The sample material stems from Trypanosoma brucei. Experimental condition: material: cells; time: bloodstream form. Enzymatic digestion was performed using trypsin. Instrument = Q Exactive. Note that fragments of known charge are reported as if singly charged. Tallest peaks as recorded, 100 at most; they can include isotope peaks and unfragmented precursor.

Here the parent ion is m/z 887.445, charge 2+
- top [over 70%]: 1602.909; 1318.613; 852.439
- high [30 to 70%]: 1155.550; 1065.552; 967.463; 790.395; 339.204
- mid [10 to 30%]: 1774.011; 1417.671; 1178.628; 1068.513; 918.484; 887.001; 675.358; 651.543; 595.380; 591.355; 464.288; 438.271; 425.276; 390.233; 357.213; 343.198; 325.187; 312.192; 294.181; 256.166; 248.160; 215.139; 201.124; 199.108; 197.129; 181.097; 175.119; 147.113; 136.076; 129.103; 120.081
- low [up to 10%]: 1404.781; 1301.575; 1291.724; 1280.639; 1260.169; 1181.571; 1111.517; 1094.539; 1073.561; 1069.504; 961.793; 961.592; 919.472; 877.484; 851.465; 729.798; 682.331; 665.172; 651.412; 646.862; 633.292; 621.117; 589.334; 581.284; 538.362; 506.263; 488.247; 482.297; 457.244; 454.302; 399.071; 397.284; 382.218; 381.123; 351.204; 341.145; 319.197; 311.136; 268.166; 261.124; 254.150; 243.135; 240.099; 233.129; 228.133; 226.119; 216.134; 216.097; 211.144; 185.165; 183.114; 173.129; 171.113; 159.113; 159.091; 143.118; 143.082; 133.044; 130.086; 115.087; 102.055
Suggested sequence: AAITVYSTN(+0.98)GITGYWR
Probability correct: 99%
Modifications: deamidation on N9; Calculated monoisotopic mass: 1772.8733 Da; Share of listed intensity explained: 35%; Bond coverage: 11 of 15; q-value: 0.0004; Source protein: Mitochondrial carrier protein, putative (Tb10.389.0690, Q388W2); Species: Trypanosoma brucei; Neutral mass: 1772.875 Da; Order taken from the database: G10-I11, G13-W15
Explained peaks:
ion	m/z
a2	115.087
imm. Y	136.076
b2	143.082
imm. W	159.091
y1	175.119
b3	256.166
b4-H2O	339.204
b4	357.213
b5-H2O	438.271
y4	581.284
y5	682.331
y7	852.439
y8	967.463
y9	1068.513
y10	1155.550
y11-NH3	1301.575
y11	1318.613
y12	1417.671